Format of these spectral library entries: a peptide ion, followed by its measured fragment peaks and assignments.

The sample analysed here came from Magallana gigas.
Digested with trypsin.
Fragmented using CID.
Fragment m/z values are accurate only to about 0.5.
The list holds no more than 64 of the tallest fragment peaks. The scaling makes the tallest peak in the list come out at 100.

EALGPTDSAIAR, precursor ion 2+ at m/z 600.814
-----
175.15(3) (y1)
183.09(2)
201.04(4) (b2)
246.29(16) (y2)
268.09(2)
296.06(8)
314.26(5) (b3)
353.26(6) (b4-H2O)
358.22(3)
359.41(9) (y3)
371.14(6) (b4)
401.46(3)
406.86(3)
415.89(34) (y8 2+)
430.36(5) (y4)
435.34(12) (y9-H2O 2+)
444.36(31) (y9 2+)
465.21(2)
481.17(2)
484.29(2)
491.85(9) (y10-H2O 2+)
499.02(2)
500.88(100) (y10 2+)
517.39(18) (y5)
533.24(3)
536.30(2)
551.29(12) (b6-H2O)
569.43(3) (b6)
573.73(4)
582.40(11)
583.02(62)
584.24(3)
588.14(2)
590.74(5)
591.84(24) (p-H2O 2+)
632.45(24) (y6)
633.52(2) (y6 isotope)
634.57(5)
666.31(4) (b7-H2O)
677.50(2)
716.71(5)
717.59(2)
721.54(6)
733.43(5) (y7)
734.48(4)
745.79(4)
748.99(2)
753.55(2) (b8-H2O)
806.28(7)
812.65(3)
824.26(4)
830.52(61) (y8)
831.46(4) (y8 isotope)
833.43(2)
869.50(2) (y9-H2O)
887.54(65) (y9)
888.52(4) (y9 isotope)
891.61(5)
937.34(16)
938.44(2)
955.41(3) (b10)
1000.57(5) (y10)
1008.46(6)
1026.66(2) (b11)
-----
Confidence: very strong, 99%